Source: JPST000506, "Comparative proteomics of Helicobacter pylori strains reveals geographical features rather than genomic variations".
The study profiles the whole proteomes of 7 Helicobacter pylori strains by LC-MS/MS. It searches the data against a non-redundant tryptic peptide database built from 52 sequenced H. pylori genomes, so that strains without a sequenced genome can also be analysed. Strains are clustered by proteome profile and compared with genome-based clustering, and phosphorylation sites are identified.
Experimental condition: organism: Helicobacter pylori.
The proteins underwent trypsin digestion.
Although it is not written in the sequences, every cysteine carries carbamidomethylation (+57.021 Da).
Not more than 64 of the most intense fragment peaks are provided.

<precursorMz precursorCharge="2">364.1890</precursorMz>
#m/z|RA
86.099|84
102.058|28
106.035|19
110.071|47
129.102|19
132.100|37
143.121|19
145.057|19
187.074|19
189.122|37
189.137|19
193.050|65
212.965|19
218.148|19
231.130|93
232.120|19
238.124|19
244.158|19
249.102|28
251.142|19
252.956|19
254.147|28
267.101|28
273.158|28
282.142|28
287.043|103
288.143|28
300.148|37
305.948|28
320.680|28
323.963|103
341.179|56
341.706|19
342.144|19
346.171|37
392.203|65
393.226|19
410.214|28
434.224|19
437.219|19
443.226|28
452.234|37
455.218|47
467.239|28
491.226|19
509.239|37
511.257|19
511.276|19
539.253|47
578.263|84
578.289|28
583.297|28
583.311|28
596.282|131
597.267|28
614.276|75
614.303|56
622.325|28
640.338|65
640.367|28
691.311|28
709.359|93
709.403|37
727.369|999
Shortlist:
#1 SGKHEGI [0.99]
Elemental formula: C30H50N10O11
Mass error: -3.6 ppm
Share of listed intensity explained: 55%
Cleavages seen: 6 of 6
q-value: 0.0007
Peak assignments: imm(L/I) (86.099), imm(H) (110.071), y1 (132.100), b2 (145.057), y2 (189.122), b3 (273.158), y3-H2O (300.148), y6²⁺ (320.680), b4-H2O (392.203), b4 (410.214), y4-H2O (437.219), y4 (455.218), a5 (511.257), b5 (539.253), b6-H2O (578.263), y5 (583.311), b6 (596.282), y6-H2O (622.325), y6 (640.338), prec (727.369)